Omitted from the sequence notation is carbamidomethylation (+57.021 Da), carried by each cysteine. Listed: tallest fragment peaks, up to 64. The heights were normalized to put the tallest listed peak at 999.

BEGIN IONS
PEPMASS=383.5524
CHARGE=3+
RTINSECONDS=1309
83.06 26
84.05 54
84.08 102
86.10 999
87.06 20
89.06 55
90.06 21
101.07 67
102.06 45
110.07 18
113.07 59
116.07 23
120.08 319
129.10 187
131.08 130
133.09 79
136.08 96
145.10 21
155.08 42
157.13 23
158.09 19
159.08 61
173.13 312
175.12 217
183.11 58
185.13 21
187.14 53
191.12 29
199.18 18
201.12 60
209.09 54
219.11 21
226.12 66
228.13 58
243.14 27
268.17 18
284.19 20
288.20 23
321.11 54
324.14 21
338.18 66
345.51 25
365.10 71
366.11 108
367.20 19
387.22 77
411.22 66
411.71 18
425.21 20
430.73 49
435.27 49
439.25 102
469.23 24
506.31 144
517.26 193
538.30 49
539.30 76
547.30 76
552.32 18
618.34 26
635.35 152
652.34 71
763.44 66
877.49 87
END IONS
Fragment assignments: [(84.05, "imm E-H2O"), (84.08, "imm K-NH3"), (86.10, "imm L/I"), (87.06, "imm N"), (102.06, "imm E"), (120.08, "imm F"), (131.08, "a(2)"), (158.09, "y(1)-NH3"), (159.08, "b(2)"), (173.13, "int SI-CO"), (175.12, "y(1)"), (183.11, "int SI-H2O"), (191.12, "int AF-CO"), (201.12, "int SI"), (219.11, "int AF"), (228.13, "int IN"), (243.14, "int NK"), (288.20, "y(2)"), (430.73, "y(7)-NH3^2"), (435.27, "y(3)"), (439.25, "y(7)^2"), (506.31, "y(4)"), (635.35, "y(5)"), (763.44, "y(6)"), (877.49, "y(7)")]
Call: ASINKEAFLR
Conf.: firm
Other contenders: none
Mods: none
Monoisotopic mass: 1147.6350 Da
Explained intensity: 61%
Backbone bonds with an ion: 8 of 9
Source protein: MotA/TolQ/ExbB proton channel family protein (MXAN_6862, Q1CX94)
Protein positions: 62-71
Neutral mass: 1147.635 Da

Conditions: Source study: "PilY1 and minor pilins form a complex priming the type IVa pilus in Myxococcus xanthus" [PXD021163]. The sample material stems from Myxococcus xanthus DK 1622. Experimental condition: strain: DK1622 derivative. The protease used was trypsin. Analysis was carried out on Q Exactive.